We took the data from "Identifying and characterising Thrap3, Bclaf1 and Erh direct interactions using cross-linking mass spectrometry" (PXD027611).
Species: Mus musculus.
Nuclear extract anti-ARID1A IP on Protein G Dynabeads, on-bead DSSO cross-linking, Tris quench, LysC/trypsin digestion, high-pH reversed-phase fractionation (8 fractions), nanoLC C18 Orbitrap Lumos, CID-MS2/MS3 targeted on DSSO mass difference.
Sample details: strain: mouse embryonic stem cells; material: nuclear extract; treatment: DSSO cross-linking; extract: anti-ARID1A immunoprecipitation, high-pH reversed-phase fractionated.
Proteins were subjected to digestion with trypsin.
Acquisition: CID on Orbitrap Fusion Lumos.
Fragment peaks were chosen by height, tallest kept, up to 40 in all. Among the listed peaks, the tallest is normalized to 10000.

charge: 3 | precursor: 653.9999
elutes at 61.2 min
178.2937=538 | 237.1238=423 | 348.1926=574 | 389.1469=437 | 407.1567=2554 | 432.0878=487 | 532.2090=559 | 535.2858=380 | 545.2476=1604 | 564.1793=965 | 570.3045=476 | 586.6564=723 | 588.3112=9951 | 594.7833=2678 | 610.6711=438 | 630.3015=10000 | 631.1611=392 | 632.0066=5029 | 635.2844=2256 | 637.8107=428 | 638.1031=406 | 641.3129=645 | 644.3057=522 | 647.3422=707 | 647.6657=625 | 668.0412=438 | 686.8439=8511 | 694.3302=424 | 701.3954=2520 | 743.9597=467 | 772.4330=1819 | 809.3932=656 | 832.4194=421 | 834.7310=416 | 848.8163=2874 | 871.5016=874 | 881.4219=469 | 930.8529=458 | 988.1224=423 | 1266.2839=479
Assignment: M[+15.9949]PSESAAQSLAVALPSQTR (prob. 60%); alternatively something else (prob. 40%)
Precursor neutral mass: 1958.978 Da
Matched peaks:
178.2937=538 "none" | 237.1238=423 "y4-H2O 2+" | 348.1926=574 "none" | 389.1469=437 "none" | 407.1567=2554 "none" | 432.0878=487 "none" | 532.2090=559 "none" | 535.2858=380 "none" | 545.2476=1604 "none" | 564.1793=965 "none" | 570.3045=476 "y5-H2O" | 586.6564=723 "none" | 588.3112=9951 "y5" | 594.7833=2678 "none" | 610.6711=438 "none" | 630.3015=10000 "none" | 631.1611=392 "none" | 632.0066=5029 "none" | 635.2844=2256 "none" | 637.8107=428 "none" | 638.1031=406 "none" | 641.3129=645 "none" | 644.3057=522 "none" | 647.3422=707 "none" | 647.6657=625 "none" | 668.0412=438 "none" | 686.8439=8511 "none" | 694.3302=424 "none" | 701.3954=2520 "y6" | 743.9597=467 "none" | 772.4330=1819 "y7" | 809.3932=656 "none" | 832.4194=421 "none" | 834.7310=416 "none" | 848.8163=2874 "none" | 871.5016=874 "y8" | 881.4219=469 "none" | 930.8529=458 "none" | 988.1224=423 "none" | 1266.2839=479 "none"